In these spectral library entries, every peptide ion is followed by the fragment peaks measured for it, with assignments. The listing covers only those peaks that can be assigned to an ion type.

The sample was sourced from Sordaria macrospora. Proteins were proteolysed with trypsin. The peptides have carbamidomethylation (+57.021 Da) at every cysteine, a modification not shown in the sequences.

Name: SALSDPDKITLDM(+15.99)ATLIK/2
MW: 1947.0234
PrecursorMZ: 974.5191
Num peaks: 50
159.077 76 b2
260.197 140 y2
272.160 135 b3
298.141 40 internal LSD-H2O
316.150 60 internal LSD
341.182 172 b4-H2O
359.194 48 b4
373.281 83 y3
454.267 78 internal PDKI
456.208 86 b5-H2O
474.220 114 b5
474.329 66 y4
545.368 34 y5
628.405 66 y6-CH4SO
628.821 49 b12^2
692.401 103 y6
702.337 55 b13^2
705.917 110 y13-CH4SO^2
737.915 240 y13^2
779.374 113 b15-H2O^2
788.387 61 b15^2
807.427 68 y7
814.401 42 b8
838.936 43 y15^2
863.484 45 y16-CH4SO^2
895.485 52 y16^2
909.461 40 b9-H2O
920.514 70 y8
927.479 172 b9
942.520 999 prec-CH4SO^2
957.563 143 y9-CH4SO
965.517 81 prec-H2O^2
1021.559 235 y9
1028.527 69 b10
1070.653 80 y10-CH4SO
1134.644 129 y10
1141.613 106 b11
1198.735 39 y11-CH4SO
1256.636 194 b12
1262.737 54 y11
1377.759 33 y12
1410.818 176 y13-CH4SO
1474.817 255 y13
1511.766 38 b15-CH4SO
1557.728 45 b15-H2O
1575.763 42 b15
1612.872 38 y15-CH4SO
1624.840 49 b16-CH4SO
1676.873 52 y15
1688.839 53 b16
Chance of being right: 99%

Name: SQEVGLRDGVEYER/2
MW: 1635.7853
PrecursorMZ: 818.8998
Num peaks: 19
136.075 120 immonium Y
171.113 77 internal GL
175.119 886 y1
216.097 490 b2
304.158 123 y2
345.140 375 b3
467.226 487 y3
646.837 237 y11^2
752.356 999 y6
809.900 709 prec-H2O^2
810.378 272 prec-NH3^2
885.447 835 b8
1041.531 232 b10
1170.582 691 b11
1176.564 681 y10-NH3
1275.627 141 y11-NH3
1333.659 192 b12
1434.683 202 a13
1462.679 897 b13
Chance of being right: 99%

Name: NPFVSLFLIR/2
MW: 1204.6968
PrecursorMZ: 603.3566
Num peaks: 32
86.097 72 immonium L/I
120.081 249 immonium F
175.119 125 y1
184.108 105 a2
195.076 58 b2-NH3
201.123 16 internal SL
212.103 136 b2
217.134 134 internal PF-CO
219.150 81 internal FV-CO
245.129 133 internal PF
247.145 16 internal FV
261.159 14 internal LF
271.175 15 y2-NH3
288.203 35 y2
341.160 107 b3-H2O
342.144 193 b3-NH3
344.196 21 internal PFV
348.192 16 internal SLF
359.171 197 b3
384.262 11 y3-NH3
401.290 63 y3
430.247 10 a4
441.212 26 b4-NH3
458.238 14 b4
461.276 15 internal SLFL
546.339 16 y9^2
548.356 242 y4
661.440 140 y5
748.472 999 y6
829.527 15 y7-H2O
847.542 685 y7
994.609 313 y8
Chance of being right: 99%

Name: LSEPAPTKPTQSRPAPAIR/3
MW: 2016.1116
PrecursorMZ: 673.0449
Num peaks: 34
169.097 80 internal PA
173.128 34 a2
175.119 67 y1
183.113 119 b2-H2O
199.071 41 internal SE-H2O
199.108 17 internal PT
201.123 64 b2
217.082 21 internal SE
227.103 15 internal EP
230.149 12 internal TK
312.155 96 b3-H2O
314.134 15 internal SEP
327.203 46 internal PTK
456.291 13 y4
498.259 18 b5
563.325 313 y16^3
597.341 261 y11^2
606.339 55 y17^3
624.380 49 y6
635.349 108 y18^3
661.389 72 y12^2
711.908 87 y13^2
751.427 14 y14-H2O^2
751.927 29 y14-NH3^2
760.438 835 y14^2
787.436 13 y15-NH3^2
795.958 180 y15^2
835.485 15 y16-H2O^2
835.962 18 y16-NH3^2
844.483 999 y16^2
899.989 12 y17-H2O^2
908.997 47 y17^2
952.516 60 y18^2
1176.650 41 y11-NH3
Chance of being right: 99%